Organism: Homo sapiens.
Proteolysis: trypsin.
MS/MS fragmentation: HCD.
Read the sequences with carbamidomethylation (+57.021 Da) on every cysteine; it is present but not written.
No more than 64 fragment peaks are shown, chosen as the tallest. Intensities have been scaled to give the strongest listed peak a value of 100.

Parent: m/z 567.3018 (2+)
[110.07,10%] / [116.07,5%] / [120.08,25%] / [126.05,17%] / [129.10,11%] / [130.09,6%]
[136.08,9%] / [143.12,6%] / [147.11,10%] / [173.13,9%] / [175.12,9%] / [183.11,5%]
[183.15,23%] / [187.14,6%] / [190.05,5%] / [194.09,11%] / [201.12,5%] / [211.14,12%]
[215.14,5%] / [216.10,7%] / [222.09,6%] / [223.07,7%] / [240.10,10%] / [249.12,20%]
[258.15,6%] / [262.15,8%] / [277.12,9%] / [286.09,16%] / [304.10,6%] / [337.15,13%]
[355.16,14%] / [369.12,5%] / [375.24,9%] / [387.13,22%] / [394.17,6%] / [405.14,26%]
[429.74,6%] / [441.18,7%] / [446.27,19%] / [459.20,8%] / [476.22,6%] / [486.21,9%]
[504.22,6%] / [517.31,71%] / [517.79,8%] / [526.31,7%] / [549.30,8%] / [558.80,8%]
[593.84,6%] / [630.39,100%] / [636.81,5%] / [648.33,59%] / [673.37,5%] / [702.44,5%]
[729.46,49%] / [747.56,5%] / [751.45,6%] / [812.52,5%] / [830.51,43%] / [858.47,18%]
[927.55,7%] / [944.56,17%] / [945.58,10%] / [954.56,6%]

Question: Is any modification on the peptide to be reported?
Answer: Yes, it has acetylation on the N-terminus and oxidation on M1.

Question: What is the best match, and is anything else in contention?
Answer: (+42.01)-M(+15.99)NTVIAALSR, very high, 99%

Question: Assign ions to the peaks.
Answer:
173.13	TV-28 internal
175.12	y1
183.11	TV-18 internal
190.05	b1
201.12	TV internal
216.10	NT internal
240.10	b2-64
262.15	y2
286.09	b2-18
304.10	b2
375.24	y3
387.13	b3-18
405.14	b3
446.27	y4
476.22	a4
486.21	b4-18
504.22	b4
517.31	y5
630.39	y6
729.46	y7
830.51	y8
944.56	y9

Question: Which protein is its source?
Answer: Corticosteroid-binding globulin (SERPINA6, P08185), residues 273 to 282.